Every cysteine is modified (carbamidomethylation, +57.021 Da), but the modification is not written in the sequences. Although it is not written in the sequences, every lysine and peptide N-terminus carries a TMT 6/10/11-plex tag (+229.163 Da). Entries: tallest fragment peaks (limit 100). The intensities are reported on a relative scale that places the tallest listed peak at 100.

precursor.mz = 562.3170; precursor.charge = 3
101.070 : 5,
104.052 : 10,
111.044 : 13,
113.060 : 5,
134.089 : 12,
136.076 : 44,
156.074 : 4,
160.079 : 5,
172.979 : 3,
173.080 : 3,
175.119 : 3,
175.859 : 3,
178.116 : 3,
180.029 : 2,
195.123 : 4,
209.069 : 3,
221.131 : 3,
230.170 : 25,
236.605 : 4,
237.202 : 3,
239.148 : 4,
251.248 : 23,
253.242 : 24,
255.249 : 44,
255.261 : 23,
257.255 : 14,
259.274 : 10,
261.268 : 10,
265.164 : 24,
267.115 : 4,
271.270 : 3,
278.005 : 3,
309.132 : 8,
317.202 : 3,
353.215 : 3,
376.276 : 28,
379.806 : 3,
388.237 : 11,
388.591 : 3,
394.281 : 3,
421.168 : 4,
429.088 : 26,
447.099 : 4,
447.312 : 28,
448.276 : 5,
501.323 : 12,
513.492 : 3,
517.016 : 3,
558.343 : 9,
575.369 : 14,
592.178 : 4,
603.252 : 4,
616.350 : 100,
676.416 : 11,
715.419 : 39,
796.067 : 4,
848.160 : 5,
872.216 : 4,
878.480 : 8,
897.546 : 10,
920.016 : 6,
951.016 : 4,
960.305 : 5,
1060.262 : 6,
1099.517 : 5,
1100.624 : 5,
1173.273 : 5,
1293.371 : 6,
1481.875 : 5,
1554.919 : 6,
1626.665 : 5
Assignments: 376.276 y1 +K | 447.312 y2 +A | 575.369 y3 +Q | 676.416 y4 +T | 317.202 b1 +S | 388.237 b2 +A | 501.323 b3 +I | 616.350 b4 +D | 715.419 b5 +V | 878.480 b6 +Y | 558.343 y3-NH3 | 101.070 immonium Q | 104.052 immonium M | 136.076 immonium Y | 230.170 whole tag
Leading candidate: SAIDVYMTQAK
Est. probability: 0.99
Molecular formula: C69[13C]8H127N15[15N]2O22S
Precursor mass error: +1.2 ppm
Matched intensity: 46%
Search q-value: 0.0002
Protein's organism: Cyprinodon variegatus
Measured neutral mass: 1683.929 Da
Residues whose order the peaks leave open: none

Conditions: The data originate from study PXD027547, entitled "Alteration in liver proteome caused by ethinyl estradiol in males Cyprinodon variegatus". Sampled organism(s): Cyprinodon variegatus. Conditions of this sample: run type: fraction series; material: liver; sex: male; TMT mix: 5 ethinyl estradiol 100 ng/L pools and 5 solvent control (DMSO) pools; time: 7 days exposure. The protease used was trypsin. Instrument | LTQ Orbitrap Elite.